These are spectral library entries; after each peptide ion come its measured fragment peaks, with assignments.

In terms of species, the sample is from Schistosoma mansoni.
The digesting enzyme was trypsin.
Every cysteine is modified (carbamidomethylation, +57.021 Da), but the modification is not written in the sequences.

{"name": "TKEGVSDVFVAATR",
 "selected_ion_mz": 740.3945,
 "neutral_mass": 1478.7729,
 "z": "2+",
 "peakList": {"110.072": 60, "120.081": [43, "imm F"], "129.102": 745, "130.086": 21, "136.076": 96, "145.097": 22, "147.113": 34, "175.119": [82, "y1"], "185.128": 19, "193.097": 20, "195.113": 32, "199.276": 35, "199.286": 25, "203.103": 25, "212.140": [36, "b2-H2O"], "213.124": [17, "b2-NH3"], "216.099": 48, "221.092": 18, "230.150": [190, "b2"], "235.145": 25, "237.123": 21, "240.098": 15, "240.135": 47, "265.118": 17, "286.140": [62, "internal EGV"], "299.062": 73, "341.182": [25, "b3-H2O"], "347.204": [28, "y3"], "359.030": 58, "359.192": [106, "b3"], "368.158": 19, "399.482": 17, "399.509": 27, "418.241": [74, "y4"], "427.214": 57, "442.230": 32, "515.284": [26, "b5"], "517.312": [42, "y5"], "576.309": 20, "581.270": 17, "612.348": 29, "664.377": [139, "y6"], "677.351": 24, "678.379": 83, "689.396": 30, "696.390": 75, "723.414": 18, "763.445": [247, "y7"], "788.463": 70, "812.466": 17, "840.457": 27, "878.472": [125, "y8"], "901.543": 21, "965.506": [793, "y9"], "966.186": 26, "1016.569": 108, "1029.520": 17, "1034.398": 17, "1064.574": [113, "y10"], "1121.594": [781, "y11"], "1153.629": 60, "1232.628": [125, "y12-H2O"], "1250.636": [999, "y12"], "1518.423": 22}}
Match probability: 99%

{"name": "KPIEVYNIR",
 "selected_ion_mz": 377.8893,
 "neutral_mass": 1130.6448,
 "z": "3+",
 "peakList": {"84.045": [141, "imm E-H2O"], "84.081": [539, "imm K-NH3"], "86.097": [999, "imm L/I"], "87.056": [68, "imm N"], "91.055": 46, "102.055": [44, "imm E"], "110.072": 248, "119.049": 29, "120.081": 176, "129.102": 456, "130.066": 39, "130.086": 146, "136.076": [956, "imm Y"], "147.113": 198, "159.092": 177, "170.060": 51, "170.621": 29, "175.119": [323, "y1"], "183.149": 57, "199.181": 42, "199.368": 145, "200.140": [94, "internal NI-CO"], "217.137": 73, "219.113": 93, "226.155": [48, "b2"], "228.135": [56, "internal NI"], "230.150": 113, "243.133": [27, "internal IE"], "248.161": 105, "286.154": 34, "288.203": [132, "y2"], "299.173": 45, "303.216": 32, "319.198": 188, "321.229": [52, "b3-H2O"], "337.188": 41, "339.240": [63, "b3"], "340.187": [50, "internal PIE"], "341.218": 40, "344.194": 34, "347.257": 37, "355.978": 27, "364.235": 61, "384.225": 44, "402.246": [378, "y3"], "424.765": 28, "450.272": [128, "b4-H2O"], "455.263": 33, "457.277": 37, "468.283": [132, "b4"], "495.276": 39, "498.242": 37, "499.744": 29, "505.276": 218, "528.314": 43, "549.339": [62, "b5-H2O"], "565.311": [265, "y4"], "567.352": [208, "b5"], "605.351": 40, "613.266": 59, "624.099": 34, "647.674": 31, "654.263": 34, "769.432": 164}}
Match probability: 99%